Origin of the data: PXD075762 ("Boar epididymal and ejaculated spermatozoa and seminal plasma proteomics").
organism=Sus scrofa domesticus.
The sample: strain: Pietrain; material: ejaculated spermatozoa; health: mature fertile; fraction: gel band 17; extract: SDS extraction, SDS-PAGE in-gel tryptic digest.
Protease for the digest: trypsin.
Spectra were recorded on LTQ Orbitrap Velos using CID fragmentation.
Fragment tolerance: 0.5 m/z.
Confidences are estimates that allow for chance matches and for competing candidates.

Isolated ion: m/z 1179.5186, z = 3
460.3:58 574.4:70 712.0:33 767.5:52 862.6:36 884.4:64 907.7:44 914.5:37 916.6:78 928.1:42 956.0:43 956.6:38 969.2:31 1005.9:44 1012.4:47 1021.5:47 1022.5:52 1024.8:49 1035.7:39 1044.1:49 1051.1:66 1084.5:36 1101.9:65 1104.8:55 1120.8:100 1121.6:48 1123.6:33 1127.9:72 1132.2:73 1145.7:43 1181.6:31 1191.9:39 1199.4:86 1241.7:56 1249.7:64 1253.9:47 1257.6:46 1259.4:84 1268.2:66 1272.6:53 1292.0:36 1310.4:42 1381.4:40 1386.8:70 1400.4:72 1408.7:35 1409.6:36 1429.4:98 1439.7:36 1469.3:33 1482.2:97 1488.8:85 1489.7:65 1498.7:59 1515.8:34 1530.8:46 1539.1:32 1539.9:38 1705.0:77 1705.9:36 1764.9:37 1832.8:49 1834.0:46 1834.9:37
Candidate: GLAEGDHGFHVHQFGDNTQGC(+57.02)TSAGPHFN(+0.98)PESK
Reliability: long shot, 20%
Also possible: GLAEGDHGFHVHQFGDN(+0.98)TQGC(+57.02)TSAGPHFNPESK, long shot, 20%; GLAEGDHGFHVHQ(+0.98)FGDNTQGC(+57.02)TSAGPHFNPESK, long shot, 15%; GLAEGDHGFHVHQFGDNTQ(+0.98)GC(+57.02)TSAGPHFNPESK, long shot, 10%; anything else, long shot, 35%
Measured neutral mass: 3535.534 Da
Peaks accounted for for the first candidate:
460.3: y4
956.6: y8
1084.5: y10
1272.6: y12
1489.7: y14
1832.8: y17
1429.4: y26++
884.4: b9
1021.5: b10
1257.6: b12
1024.8: b19++
1539.1: b29++
1834.0: y17 iso1